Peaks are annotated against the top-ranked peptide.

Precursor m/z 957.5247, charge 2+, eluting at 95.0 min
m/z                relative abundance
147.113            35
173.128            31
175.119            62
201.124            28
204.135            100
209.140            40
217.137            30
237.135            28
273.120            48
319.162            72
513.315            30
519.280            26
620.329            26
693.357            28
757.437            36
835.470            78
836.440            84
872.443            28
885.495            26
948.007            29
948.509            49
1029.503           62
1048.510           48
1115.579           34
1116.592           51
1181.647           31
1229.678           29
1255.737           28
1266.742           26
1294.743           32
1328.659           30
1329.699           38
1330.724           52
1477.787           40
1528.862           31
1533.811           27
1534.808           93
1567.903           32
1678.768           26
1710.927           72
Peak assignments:
147.113 y(1) +K
204.135 y(2) +G
319.162 y(3) +D
519.280 y(5) +SL
620.329 y(6) +T
1255.737 y(12)
1528.862 y(14) +C(cam)I
273.120 b(3) +SAN
872.443 b(8)
1181.647 b(11) +PVL
1294.743 b(12) +L
1710.927 b(16)
1266.742 a(12)
Top hit: SANIC(cam)IGRPVLLTSLDGK
Conf.: 99%
Modified residues: carbamidomethylation on C5
Intensity explained: 33%
Bond coverage: 10 of 17
Organism: Mus musculus
Neutral mass: 1913.035 Da
Order not shown by the fragments: S1-N3, C5-I6, G7-R8, P9-L11, S14-L15

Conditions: The sample was sourced from Mus musculus. Sample conditions: genotype: wild type. The proteins underwent trypsin digestion. The peptide ions were fragmented by HCD.